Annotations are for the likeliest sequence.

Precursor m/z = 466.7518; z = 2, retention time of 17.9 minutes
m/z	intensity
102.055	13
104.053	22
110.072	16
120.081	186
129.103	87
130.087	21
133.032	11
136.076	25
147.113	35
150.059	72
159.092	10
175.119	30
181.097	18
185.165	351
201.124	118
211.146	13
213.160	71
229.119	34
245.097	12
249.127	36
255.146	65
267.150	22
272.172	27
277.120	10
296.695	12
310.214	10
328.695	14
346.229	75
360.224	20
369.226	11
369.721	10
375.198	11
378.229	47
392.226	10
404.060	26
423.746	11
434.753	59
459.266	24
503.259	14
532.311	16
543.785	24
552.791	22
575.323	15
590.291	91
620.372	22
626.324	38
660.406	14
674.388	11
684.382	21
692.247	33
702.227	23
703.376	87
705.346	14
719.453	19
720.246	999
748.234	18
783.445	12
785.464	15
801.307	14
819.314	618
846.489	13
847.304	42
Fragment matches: 147.113 y1 +K, 360.224 y3 +VN, 785.464 y7, 245.097 b2 +M[Oxidation]P, 129.103 y1-H2O, 130.087 y1-NH3, 181.097 b2-CH4SO, 104.053 imm(M)
Proposed peptide: M[Oxidation]PTINVNK - high
PTMs: oxidation on M1 | Precursor mass error: +10.0 ppm | Explained intensity: 6% | Bond coverage: 4 of 7 | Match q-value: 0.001 | Precursor neutral mass: 931.489 Da | Order not shown by the fragments: T3-N5, V6-N7

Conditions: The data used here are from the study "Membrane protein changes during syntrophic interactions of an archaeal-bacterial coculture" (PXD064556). Species listed for the study: Nitratidesulfovibrio vulgaris str. Hildenborough and Methanococcus maripaludis S2. Sample conditions: treatment: monoculture; material: whole cells; medium: CCMA medium, anaerobic, 37 °C; time: stationary phase. Cleavage enzyme: trypsin. Spectra were recorded on Orbitrap Exploris 480 using HCD fragmentation.